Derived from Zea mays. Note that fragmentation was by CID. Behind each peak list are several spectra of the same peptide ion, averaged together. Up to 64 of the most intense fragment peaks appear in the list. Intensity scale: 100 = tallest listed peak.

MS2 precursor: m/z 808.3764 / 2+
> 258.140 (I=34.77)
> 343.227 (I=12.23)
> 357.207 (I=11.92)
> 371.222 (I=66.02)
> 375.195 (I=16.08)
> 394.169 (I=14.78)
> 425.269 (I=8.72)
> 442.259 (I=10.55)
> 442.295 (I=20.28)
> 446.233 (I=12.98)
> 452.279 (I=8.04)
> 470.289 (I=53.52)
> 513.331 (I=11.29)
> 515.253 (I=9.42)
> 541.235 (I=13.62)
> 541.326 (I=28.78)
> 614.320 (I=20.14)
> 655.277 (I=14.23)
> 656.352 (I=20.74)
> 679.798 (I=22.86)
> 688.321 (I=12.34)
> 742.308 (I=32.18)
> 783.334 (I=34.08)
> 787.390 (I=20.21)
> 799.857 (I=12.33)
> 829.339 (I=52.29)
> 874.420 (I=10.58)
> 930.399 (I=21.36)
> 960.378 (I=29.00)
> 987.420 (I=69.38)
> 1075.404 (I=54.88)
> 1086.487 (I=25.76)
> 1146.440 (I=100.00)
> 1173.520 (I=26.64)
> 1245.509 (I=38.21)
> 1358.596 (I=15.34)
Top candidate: SGILVADMSSNFC(cam)SK
Confidence in the match: 99%
Modified residues: carbamidomethylation on C13; Chemical formula: C67H110N18O24S2
Identified fragments:
ion	m/z
b3	258.140
a4	343.227
b4	371.222
y3	394.169
a5	442.295
b5-H2O	452.279
b5	470.289
a6	513.331
y4	541.235
b6	541.326
y5	655.277
b7	656.352
y12++	679.798
y6	742.308
b8	787.390
prec-NH3++	799.857
y7	829.339
b9	874.420
y8	960.378
y9	1075.404
y10	1146.440
y11	1245.509
y12	1358.596